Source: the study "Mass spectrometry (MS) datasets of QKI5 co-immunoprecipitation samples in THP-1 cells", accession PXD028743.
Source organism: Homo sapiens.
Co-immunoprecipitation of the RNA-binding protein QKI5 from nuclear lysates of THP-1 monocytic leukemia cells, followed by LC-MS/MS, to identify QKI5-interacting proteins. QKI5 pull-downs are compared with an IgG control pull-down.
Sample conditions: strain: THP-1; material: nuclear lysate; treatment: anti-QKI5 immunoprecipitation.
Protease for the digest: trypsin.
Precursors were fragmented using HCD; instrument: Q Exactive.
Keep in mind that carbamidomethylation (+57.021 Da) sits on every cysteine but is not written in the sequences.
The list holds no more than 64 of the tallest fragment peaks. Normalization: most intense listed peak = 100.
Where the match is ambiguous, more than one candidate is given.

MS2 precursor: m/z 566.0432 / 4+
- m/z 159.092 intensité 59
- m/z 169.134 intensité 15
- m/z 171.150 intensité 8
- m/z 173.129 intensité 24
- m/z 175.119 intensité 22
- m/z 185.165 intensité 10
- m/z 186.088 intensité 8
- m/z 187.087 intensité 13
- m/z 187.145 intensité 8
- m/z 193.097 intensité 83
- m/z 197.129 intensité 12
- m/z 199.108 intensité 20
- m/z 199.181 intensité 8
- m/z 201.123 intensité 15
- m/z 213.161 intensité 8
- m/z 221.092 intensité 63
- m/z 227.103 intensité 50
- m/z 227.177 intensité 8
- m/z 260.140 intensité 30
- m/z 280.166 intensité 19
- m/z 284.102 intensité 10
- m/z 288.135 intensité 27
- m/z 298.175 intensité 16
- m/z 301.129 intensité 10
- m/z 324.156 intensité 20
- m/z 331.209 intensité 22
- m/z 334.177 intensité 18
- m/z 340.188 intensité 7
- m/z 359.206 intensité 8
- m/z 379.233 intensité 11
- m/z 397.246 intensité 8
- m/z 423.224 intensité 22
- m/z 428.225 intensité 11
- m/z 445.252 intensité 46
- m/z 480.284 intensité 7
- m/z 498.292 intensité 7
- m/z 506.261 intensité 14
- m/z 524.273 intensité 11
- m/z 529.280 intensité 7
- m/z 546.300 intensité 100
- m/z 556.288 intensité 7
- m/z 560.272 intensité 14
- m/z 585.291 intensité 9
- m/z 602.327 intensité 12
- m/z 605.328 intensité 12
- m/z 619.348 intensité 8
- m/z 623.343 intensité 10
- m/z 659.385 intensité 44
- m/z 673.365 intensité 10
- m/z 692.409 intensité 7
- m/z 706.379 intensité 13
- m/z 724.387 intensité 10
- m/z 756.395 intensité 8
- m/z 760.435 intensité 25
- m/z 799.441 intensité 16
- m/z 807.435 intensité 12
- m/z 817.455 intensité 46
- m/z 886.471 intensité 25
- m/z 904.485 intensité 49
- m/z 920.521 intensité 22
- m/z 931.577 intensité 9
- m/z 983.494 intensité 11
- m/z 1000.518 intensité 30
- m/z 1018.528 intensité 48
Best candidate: GYLPEPVTVTWNSGTLTNGVR [0.99]
Mods: none
Elemental formula: C101H157N27O32
Monoisotopic mass: 2260.1488 Da
Mass error: -2.3 ppm
Bonds covered: 13 of 20
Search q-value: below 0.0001
Order taken from the database: G1-Y2, P4-E5, P6-V7, T8-W11, G19-V20
Annotation:
immonium W 159.092
int(PV-CO) 169.134
int(VT-CO) 173.129
y1 175.119
a2 193.097
int(PV) 197.129
int(PE-CO) 199.108
int(VT) 201.123
b2 221.092
int(PE) 227.103
int(TW-CO) 260.140
int(PVT-H2O) 280.166
int(TW) 288.135
int(PVT) 298.175
int(WN) 301.129
int(PEP) 324.156
y3 331.209
b3 334.177
int(LPE) 340.188
int(PVTV) 397.246
int(PEPV) 423.224
y4-NH3 428.225
y4 445.252
int(PVTVT) 498.292
int(PEPVT) 524.273
y5 546.300
b5 560.272
int(PEPVTV) 623.343
y6 659.385
b7 756.395
y7 760.435
y8-H2O 799.441
y8 817.455
y9-H2O 886.471
y9 904.485
y10-H2O 1000.518
y10 1018.528